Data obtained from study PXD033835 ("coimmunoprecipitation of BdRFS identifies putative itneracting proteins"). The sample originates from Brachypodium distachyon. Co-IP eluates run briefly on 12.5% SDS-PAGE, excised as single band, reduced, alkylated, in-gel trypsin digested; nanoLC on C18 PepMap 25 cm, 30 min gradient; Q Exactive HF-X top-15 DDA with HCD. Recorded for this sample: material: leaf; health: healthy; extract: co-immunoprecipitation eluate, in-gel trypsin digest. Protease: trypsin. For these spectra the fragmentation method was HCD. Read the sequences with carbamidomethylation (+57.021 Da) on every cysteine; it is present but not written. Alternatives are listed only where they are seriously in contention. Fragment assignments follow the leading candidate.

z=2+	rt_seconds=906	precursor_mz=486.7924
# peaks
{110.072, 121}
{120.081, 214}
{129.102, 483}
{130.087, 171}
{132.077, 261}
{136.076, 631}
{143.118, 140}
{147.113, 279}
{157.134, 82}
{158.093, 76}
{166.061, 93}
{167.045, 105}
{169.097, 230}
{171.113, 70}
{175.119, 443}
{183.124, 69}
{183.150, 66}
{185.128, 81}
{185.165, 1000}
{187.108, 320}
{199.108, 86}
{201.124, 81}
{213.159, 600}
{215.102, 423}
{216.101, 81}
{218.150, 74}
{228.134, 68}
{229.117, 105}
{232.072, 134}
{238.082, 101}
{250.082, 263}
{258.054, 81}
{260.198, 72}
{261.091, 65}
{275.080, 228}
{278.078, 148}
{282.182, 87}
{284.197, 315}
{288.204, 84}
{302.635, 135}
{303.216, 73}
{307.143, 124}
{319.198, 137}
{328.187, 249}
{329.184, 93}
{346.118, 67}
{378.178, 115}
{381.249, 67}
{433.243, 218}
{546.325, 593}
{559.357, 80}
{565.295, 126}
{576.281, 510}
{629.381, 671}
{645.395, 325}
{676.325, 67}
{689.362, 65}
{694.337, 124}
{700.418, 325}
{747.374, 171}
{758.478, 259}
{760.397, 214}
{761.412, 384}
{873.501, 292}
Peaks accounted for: 546.325 (y5) | 129.102 (y1-H2O) | 215.102 (b2) | 645.395 (y6) | 187.108 (a2) | 873.501 (y8) | 147.113 (y1) | 758.478 (y7) | 328.187 (b3) | 433.243 (y4) | 130.087 (y1-NH3) | 319.198 (y3) | 329.184 (int. INT) | 201.124 (y2-NH3) | 218.150 (y2)
Peptide call: VDLVINTAK
Estimated confidence: 0.99
Chemical formula: C43H77N11O14; Error: +5.2 ppm; Source protein: Glyceraldehyde-3-phosphate dehydrogenase (LOC100829538, A0A0Q3LKL4); Residues: 324-332; Organism: Brachypodium distachyon; Neutral mass: 971.570 Da; Peptide ends: one end was not made by the enzyme; Order taken from the database: none